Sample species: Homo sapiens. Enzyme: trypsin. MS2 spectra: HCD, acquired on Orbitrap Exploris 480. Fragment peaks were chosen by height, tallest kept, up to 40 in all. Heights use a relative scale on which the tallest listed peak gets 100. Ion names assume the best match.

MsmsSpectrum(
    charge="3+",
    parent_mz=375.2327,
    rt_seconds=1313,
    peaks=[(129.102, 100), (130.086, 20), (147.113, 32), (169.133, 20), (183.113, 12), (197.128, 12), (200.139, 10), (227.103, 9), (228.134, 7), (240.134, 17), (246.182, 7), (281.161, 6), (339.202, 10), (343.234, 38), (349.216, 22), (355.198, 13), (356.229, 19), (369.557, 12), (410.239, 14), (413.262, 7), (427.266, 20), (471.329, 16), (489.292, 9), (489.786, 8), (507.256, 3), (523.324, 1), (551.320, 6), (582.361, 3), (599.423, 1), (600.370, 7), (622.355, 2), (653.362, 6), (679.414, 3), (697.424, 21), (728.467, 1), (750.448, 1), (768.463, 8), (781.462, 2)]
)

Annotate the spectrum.
147.113: y(1)+
246.182: y(2)+
343.234: y(3)+
471.329: y(4)+
600.370: y(5)+
697.424: y(6)+
349.216: y(6)++
768.463: y(7)+
356.229: b(3)+
427.266: b(4)+
653.362: b(6)+
781.462: b(7)+
489.292: b(9)++
129.102: y(1)-H2O+
130.086: y(1)-NH3+
582.361: y(5)-H2O+
679.414: y(6)-H2O+
750.448: y(7)-H2O+
489.786: y(9)-NH3++
240.134: b(2)-NH3+
339.202: b(3)-NH3+
410.239: b(4)-NH3+
369.557: prec-NH3+++
169.133: PV-CO internal
197.128: PV internal
200.139: QV-CO internal
227.103: PE internal
228.134: QV internal
355.198: PEK internal
551.320: PEKPV internal

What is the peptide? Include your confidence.
KQVAPEKPVK, probability 0.99